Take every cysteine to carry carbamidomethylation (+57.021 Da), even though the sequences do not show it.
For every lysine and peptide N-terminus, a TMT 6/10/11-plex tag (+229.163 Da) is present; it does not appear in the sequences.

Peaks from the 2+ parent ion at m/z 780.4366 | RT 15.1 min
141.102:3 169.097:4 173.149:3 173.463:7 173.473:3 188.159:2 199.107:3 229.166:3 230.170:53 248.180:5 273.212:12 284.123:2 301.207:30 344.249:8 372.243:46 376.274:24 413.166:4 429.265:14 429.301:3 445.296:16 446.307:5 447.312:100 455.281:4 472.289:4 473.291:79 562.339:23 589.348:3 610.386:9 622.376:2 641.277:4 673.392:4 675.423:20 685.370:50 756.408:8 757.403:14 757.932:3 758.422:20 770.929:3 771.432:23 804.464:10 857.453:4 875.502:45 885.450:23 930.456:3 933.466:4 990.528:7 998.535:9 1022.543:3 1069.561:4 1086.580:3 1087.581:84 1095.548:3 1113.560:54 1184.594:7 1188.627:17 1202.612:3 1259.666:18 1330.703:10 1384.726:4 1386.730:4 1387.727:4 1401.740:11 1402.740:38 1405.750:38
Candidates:
  AATPDAEIDAK 0.99
Mods: only the fixed ones
Calculated mass: 1558.8608 Da
Precursor error: -1.4 ppm
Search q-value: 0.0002
Source protein: Presequence translocated-associated motor subunit PAM17 (CTHT_0055970, G0SC53)
Protein's organism: Chaetomium thermophilum
Neutral mass: 1558.859 Da
Residues whose order the peaks leave open: none
Ions assigned:
199.107,int. TP
230.170,whole tag
273.212,a1
284.123,int. PDA
301.207,b1
344.249,a2
372.243,b2
376.274,y1
413.166,int. PDAE
429.301,y2-H2O
445.296,a3
447.312,y2
455.281,b3-H2O
473.291,b3
562.339,y3
641.277,int. PDAEID
675.423,y4
685.370,b5
756.408,b6
771.432,parent-H2O 2+
804.464,y5
857.453,a7
875.502,y6
885.450,b7
990.528,y7
998.535,b8
1069.561,y8-H2O
1087.581,y8
1095.548,b9-H2O
1113.560,b9
1184.594,b10
1188.627,y9
1259.666,y10

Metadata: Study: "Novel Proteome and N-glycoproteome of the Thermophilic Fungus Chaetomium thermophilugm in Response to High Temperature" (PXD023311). Sampled organism(s): Thermochaetoides thermophila. Conditions of this sample: strain: CGMCC 3.17990; material: mycelium; medium: CCM medium; time: 3 days growth; temperature: 30, 50 and 55 °C mixed in one TMT set; fraction: 3. Cleaved with trypsin. MS2 spectra: HCD, acquired on Q Exactive Plus.